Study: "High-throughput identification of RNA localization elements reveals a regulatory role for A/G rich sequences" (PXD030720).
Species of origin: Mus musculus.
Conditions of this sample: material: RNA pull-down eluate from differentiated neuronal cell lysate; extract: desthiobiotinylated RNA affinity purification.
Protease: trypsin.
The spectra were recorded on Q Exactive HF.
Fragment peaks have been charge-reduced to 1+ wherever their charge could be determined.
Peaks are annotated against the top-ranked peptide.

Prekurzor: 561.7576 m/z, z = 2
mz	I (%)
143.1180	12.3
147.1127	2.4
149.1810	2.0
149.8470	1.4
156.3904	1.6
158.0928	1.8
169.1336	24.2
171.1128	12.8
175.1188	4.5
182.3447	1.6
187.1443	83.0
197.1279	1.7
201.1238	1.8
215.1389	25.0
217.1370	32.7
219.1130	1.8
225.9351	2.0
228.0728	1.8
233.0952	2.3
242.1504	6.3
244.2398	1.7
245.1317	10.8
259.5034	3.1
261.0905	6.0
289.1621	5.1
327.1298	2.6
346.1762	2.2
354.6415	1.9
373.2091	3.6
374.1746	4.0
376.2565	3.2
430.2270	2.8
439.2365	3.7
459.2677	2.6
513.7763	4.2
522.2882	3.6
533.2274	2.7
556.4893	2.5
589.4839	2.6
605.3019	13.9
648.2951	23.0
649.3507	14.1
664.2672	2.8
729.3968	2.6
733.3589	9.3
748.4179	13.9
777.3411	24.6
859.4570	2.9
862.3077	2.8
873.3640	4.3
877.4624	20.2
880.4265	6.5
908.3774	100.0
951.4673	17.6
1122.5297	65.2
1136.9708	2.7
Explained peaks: 175.1188: y1 +R; 289.1621: y2 +N; 648.2951: y5 +TEE; 777.3411: y6 +E; 908.3774: y7 +M; 215.1389: b2 +TI; 346.1762: b3 +M; 158.0928: y1-NH3; 197.1279: b2-H2O; 187.1443: a2; 217.1370: int IM-CO; 233.0952: int ME-CO; 245.1317: int IM; 261.0905: int ME; 374.1746: int IME
Top candidate: TIMETEENR (very strong, 99%)
Mods: none
Elemental formula: C44H75N13O19S
Calculated monoisotopic mass: 1121.5023 Da
Precursor mass error: -1.5 ppm
Intensity explained: 53%
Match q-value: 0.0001
Species: Mus musculus